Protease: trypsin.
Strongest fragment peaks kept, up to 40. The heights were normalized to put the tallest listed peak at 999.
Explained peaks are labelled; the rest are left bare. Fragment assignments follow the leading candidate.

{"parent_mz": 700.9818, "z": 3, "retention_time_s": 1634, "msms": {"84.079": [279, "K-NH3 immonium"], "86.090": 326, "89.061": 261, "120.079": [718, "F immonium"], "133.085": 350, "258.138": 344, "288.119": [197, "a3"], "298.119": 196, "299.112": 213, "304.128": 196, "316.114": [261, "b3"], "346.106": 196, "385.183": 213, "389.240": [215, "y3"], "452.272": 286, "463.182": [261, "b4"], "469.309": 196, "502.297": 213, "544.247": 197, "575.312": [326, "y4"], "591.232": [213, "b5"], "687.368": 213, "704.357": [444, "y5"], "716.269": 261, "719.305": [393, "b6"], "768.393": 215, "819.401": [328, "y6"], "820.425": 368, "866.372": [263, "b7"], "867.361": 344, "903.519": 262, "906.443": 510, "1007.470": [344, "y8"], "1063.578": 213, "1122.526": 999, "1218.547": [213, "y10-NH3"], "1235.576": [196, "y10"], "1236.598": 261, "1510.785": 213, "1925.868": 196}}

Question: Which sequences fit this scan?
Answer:
* N[Deamidated]AEFQQFLDTSDEWIEK | 95%

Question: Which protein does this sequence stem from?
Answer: Beta-ketoacyl-[acyl-carrier-protein] synthase III (fabH, O24994, Helicobacter pylori), residues 21 to 37.

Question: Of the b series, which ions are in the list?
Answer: b3, b4, b5, b6 and b7.